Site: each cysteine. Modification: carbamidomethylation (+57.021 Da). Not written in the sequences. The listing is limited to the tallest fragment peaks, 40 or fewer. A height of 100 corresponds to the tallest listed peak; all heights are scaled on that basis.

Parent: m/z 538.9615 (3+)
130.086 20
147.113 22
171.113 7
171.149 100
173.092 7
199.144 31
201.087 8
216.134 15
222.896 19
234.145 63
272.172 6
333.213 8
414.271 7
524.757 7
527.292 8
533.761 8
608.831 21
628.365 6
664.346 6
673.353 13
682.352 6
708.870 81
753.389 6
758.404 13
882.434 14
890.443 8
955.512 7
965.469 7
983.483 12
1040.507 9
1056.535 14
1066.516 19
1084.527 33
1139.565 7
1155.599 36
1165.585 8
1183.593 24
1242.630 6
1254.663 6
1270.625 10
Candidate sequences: {"VVAEGLRPEETTVSK": "99%"}
Mods: none; Elemental formula: C69H119N19O25; Monoisotopic mass: 1613.8625 Da; Error: +0.1 ppm; Matched intensity: 60%; Protein: CBS domain-containing protein CBSCBSPB3 (KK1_016397, A0A151T4A0); Position in protein: 90-104; Taxon: Cajanus cajan; Neutral mass: 1613.863 Da; Order not fixed by the main ion series: G5-R7, P8-E9, E10-T12
Annotation: 130.086 is y(1)-NH3, 147.113 is y(1), 171.113 is VA internal, 171.149 is a(2), 173.092 is AE-CO internal, 199.144 is b(2), 201.087 is AE internal, 216.134 is y(2)-H2O, 234.145 is y(2), 333.213 is y(3), 608.831 is y(11)++, 664.346 is y(6), 673.353 is y(12)++, 708.870 is y(13)++, 758.404 is y(14)++, 890.443 is y(8)

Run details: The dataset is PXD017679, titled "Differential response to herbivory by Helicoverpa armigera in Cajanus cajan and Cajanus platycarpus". The sample comes from Cajanus cajan. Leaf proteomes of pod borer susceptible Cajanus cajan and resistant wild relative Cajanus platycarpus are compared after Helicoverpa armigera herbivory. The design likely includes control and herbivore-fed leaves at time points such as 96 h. Sample conditions: material: leaf. Digestion: trypsin. These spectra were measured on Q Exactive HF.